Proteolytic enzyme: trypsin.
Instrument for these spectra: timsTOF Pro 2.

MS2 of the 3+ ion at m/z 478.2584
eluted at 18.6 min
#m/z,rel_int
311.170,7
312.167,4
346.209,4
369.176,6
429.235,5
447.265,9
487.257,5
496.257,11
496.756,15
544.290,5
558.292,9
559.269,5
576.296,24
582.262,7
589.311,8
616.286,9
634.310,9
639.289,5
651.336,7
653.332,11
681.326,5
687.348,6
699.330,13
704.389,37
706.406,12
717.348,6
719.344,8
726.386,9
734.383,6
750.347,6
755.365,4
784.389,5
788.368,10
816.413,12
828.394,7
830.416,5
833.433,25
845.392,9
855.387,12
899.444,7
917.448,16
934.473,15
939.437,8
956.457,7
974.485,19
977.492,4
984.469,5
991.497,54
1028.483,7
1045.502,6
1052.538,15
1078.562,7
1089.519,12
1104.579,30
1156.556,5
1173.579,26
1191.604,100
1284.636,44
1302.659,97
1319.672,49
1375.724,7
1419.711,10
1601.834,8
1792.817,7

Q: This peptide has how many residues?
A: 13 residues.

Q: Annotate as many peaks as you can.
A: y(3) +AQK at 346.209, y(4) +T at 447.265, y(5) +E at 576.296, y(6) +K at 704.389, y(7) +E at 833.433, y(8) +T at 934.473, y(9) +G at 991.497, y(9)^2 at 496.257, y(10) +L at 1104.579, y(11) +S at 1191.604, y(12) +Q at 1319.672, b(8)^2 at 429.235, b(10)^2 +ET at 544.290, y(5)-H2O at 558.292, y(5)-NH3 at 559.269, y(7)-NH3 at 816.413, y(8)-NH3 at 917.448, y(9)-NH3 at 974.485, y(9)-H2O^2 at 487.257, y(12)-NH3 at 1302.659, y(12)-H2O^2 at 651.336, b(3)-H2O at 311.170

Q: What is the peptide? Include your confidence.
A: LQSLGTEKETAQK
Confidence in the match: 99%

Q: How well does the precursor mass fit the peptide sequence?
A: The theoretical m/z is 478.2596, which gives an error of -2.5 ppm.

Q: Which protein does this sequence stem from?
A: Envoplakin (EVPL, Q92817), residues 576 to 588.

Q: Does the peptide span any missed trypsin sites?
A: Cleavage did not occur after K8; the total is 1.

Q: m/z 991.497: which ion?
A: m/z 991.497 is y(9): the last 9 residues (GTEKETAQK), charge 1+.